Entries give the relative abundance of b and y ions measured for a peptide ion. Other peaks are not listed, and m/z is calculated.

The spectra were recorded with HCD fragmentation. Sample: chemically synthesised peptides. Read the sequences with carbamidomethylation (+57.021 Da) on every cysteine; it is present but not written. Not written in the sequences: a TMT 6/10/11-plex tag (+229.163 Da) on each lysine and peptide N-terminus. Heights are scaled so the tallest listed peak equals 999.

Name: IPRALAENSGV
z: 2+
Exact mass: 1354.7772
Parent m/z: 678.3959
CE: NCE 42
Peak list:
(343.2543, 999) <b1>
(1013.5374, 340) <y10>
(490.8082, 270) <b7^2>
(547.8296, 220) <b8^2>
(175.1077, 190) <y2>
(118.0863, 150) <y1>
(619.8564, 110) <b10^2>
(591.3456, 100) <b9^2>
(426.2869, 90) <b6^2>
(980.6090, 90) <b7>
(262.1397, 70) <y3>
(1094.6520, 70) <b8>
(390.7683, 40) <b5^2>
(780.5293, 40) <b5>
(440.3070, 30) <b2>
(596.4081, 30) <b3>
(667.4453, 30) <b4>
END

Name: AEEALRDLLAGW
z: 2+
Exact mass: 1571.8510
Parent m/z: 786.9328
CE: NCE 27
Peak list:
(656.3771, 999) <b10^2>
(507.7745, 666) <b7^2>
(684.8879, 666) <b11^2>
(620.8586, 599) <b9^2>
(1014.5731, 366) <y9>
(559.2925, 266) <b3>
(1272.6583, 233) <y11>
(430.2499, 200) <b2>
(1143.6157, 200) <y10>
(262.1186, 166) <y2>
(564.3165, 166) <b8^2>
(205.0972, 133) <y1>
(333.1557, 133) <y3>
(743.4137, 133) <b5>
(1311.7469, 133) <b10>
(301.2073, 100) <b1>
(450.2610, 100) <b6^2>
(943.5359, 100) <y8>
(630.3297, 67) <b4>
(830.4519, 67) <y7>
(1127.6259, 67) <b8>
(1368.7684, 67) <b11>
END

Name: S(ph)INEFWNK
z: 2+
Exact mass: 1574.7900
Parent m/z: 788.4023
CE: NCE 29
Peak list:
(823.4664, 999) <y4>
(676.3979, 959) <y3>
(376.2757, 949) <y1>
(490.3187, 909) <y2>
(397.1686, 889) <b1>
(1066.5519, 529) <y6>
(1179.6360, 509) <y7>
(753.3381, 490) <b4>
(952.5090, 410) <y5>
(624.2955, 290) <b3>
(900.4066, 230) <b5>
(1086.4858, 170) <b6>
(1200.5288, 110) <b7>
END

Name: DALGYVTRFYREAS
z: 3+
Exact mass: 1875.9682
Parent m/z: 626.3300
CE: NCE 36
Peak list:
(586.3398, 999) <b4>
(749.4031, 792) <b5>
(766.8964, 586) <y13^2>
(772.3624, 362) <y6>
(416.2343, 258) <b2>
(345.1971, 224) <b1>
(553.3138, 207) <b8^2>
(529.3184, 190) <b3>
(625.2940, 190) <y5>
(708.3797, 190) <b10^2>
(848.4716, 172) <b6>
(106.0499, 138) <y1>
(674.8359, 121) <y11^2>
(177.0870, 103) <y2>
(731.3779, 103) <y12^2>
(462.2307, 86) <y4>
(564.7935, 34) <y9^2>
END